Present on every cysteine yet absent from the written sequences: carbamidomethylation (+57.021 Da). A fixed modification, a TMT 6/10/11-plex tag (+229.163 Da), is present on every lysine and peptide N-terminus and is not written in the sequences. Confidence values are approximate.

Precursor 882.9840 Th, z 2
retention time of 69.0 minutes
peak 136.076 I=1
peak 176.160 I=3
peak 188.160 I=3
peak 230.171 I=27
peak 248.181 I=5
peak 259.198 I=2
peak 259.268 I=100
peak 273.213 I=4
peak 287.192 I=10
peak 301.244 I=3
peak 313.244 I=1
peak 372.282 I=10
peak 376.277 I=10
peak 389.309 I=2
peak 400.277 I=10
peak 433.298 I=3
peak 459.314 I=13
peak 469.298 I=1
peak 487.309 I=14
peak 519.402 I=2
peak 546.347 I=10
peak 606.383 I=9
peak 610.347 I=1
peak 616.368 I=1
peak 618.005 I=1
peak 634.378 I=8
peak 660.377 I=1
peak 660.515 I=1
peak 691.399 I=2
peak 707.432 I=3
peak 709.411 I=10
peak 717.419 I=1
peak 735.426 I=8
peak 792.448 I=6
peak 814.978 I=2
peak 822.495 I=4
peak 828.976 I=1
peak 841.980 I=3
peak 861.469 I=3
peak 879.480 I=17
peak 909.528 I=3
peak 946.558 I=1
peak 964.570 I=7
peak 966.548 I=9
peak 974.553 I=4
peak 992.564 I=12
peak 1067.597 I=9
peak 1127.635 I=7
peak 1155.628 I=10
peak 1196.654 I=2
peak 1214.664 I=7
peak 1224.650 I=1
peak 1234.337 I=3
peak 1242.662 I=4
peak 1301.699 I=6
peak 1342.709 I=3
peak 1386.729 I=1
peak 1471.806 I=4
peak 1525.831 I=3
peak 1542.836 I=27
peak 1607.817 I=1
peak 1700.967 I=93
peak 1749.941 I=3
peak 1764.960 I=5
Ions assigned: 376.28 is y(1) +K, 610.35 is y(3) +SM(+15.99), 287.19 is b(1) +G, 400.28 is b(2) +L, 487.31 is b(3) +S, 634.38 is b(4) +F, 735.43 is b(5) +T, 792.45 is b(6) +G, 879.48 is b(7) +S, 992.56 is b(8) +L, 1155.63 is b(9) +Y, 1242.66 is b(10) +S, 546.35 is y(3)-CH4SO, 709.41 is y(4)-CH4SO, 822.50 is y(5)-CH4SO, 909.53 is y(6)-CH4SO, 966.55 is y(7)-CH4SO, 1067.60 is y(8)-CH4SO, 1301.70 is y(10)-CH4SO, 469.30 is b(3)-H2O, 616.37 is b(4)-H2O, 717.42 is b(5)-H2O, 861.47 is b(7)-H2O, 974.55 is b(8)-H2O, 1224.65 is b(10)-H2O, 259.20 is a(1), 372.28 is a(2), 459.31 is a(3), 606.38 is a(4), 707.43 is a(5), 964.57 is a(8), 1127.64 is a(9), 1214.66 is a(10), 1764.96 is precursor, 136.08 is immonium Y, 230.17 is whole tag
Rank 1: GLSFTGSLYSM(+15.99)K (almost certain, 99%)
Modified residues: oxidation on M11; Elemental formula: C74[13C]8H131N15[15N]2O23S; Calculated mass: 1763.9534 Da; Matched intensity: 49%; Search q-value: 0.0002; From protein: Nicotinate phosphoribosyltransferase (pncB, O32090); Location: 93-104; Organism: Bacillus subtilis; Observed mass: 1763.953 Da; Residues the ladder does not order: none

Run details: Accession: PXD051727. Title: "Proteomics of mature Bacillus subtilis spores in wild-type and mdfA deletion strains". Sample from Bacillus subtilis PY79. Sample details: strain: PY79; material: mature spores; extract: high pH reversed-phase peptide fraction; fraction: 7. Digestion protease: trypsin. Instrument of acquisition: Orbitrap Fusion.